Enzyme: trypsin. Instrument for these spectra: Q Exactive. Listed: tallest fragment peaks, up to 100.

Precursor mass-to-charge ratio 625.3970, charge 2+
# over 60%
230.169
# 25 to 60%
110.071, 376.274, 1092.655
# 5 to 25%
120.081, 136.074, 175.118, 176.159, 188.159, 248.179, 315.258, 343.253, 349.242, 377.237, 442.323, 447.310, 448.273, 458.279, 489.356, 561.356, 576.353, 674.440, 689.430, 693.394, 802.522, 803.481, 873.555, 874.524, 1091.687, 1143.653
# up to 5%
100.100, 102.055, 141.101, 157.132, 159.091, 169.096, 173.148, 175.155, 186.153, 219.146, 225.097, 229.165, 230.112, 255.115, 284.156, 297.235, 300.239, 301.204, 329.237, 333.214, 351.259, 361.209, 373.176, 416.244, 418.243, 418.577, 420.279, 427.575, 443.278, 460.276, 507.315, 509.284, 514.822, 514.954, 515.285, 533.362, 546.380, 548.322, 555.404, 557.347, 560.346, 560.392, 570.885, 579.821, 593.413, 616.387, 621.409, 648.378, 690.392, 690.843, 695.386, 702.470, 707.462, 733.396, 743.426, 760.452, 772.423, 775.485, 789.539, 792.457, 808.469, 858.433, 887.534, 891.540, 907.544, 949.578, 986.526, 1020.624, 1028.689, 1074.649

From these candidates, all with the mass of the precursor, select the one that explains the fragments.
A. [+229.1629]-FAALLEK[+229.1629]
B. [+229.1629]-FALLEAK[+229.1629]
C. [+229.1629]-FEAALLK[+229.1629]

[+229.1629]-FALLEAK[+229.1629] (B).

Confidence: 99%
Fragment assignments: y1 376.274 | y2 447.310 | y3 576.353 | y4 689.430 | y5 802.522 | y6 873.555 | b1 377.237 | b2 448.273 | b3 561.356 | b4 674.440 | b5 803.481 | b6 874.524 | a1 349.242 | a2 420.279 | a3 533.362 | a5 775.485 | prec-H2O++ 616.387 | immonium E 102.055 | immonium F 120.081 | whole tag 230.169